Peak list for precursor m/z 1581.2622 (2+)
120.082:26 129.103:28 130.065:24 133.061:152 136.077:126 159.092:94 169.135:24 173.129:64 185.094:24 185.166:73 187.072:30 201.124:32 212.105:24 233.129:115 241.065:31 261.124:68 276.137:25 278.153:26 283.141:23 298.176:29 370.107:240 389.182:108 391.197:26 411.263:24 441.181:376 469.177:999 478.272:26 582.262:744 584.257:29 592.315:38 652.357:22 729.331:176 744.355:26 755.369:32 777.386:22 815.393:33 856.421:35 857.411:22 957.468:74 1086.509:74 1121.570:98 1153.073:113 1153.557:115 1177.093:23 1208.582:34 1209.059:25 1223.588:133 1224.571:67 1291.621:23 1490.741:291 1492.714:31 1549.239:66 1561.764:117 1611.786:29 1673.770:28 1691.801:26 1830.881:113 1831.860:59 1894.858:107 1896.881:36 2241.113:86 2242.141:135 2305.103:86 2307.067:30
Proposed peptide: C[+39.9949]PEVLFQPSLIGM[+15.9949]EAPGIHETTYNSIMK - 75%
Assignments: b4 469.177 | b5 582.262 | a4 441.181 | y13 1490.741 | b3 370.107 | b6 729.331 | y10 1223.588 | imm Y 136.077 | y14 1561.764 | b21^2 1153.557 | y21^2 1153.073 | y17-CH4SO 1830.881 | y17 1894.858 | y21 2305.103 | y9 1086.509 | y8 957.468 | y2-NH3 261.124 | internal-SL-CO 173.129 | y5 592.315 | y7 856.421 | y22-NH3^2 1208.582 | internal-SL 201.124 | y6 755.369 | b2 241.065 | internal-PSL 298.176 | y1-H2O 129.103 | y15-NH3 1673.770 | y4 478.272 | imm F 120.082 | y2 278.153 | internal-FQ 276.137 | internal-PS 185.094 | internal-PSLI 411.263

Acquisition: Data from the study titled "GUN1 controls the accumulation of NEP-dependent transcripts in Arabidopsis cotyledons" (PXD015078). Organism: Arabidopsis thaliana. Soluble proteins from ground 6 DAS seedlings in HEPES buffer, short SDS-PAGE, in-gel trypsin digestion; nanoLC on a 40 cm C18 column, 60 min gradient, Q Exactive HF DDA (top 30). Recorded for this sample: strain: Col-0; genotype: wild type; material: seedlings (cotyledons); treatment: lincomycin; time: 6 days after sowing; extract: soluble protein fraction. The protease here was trypsin.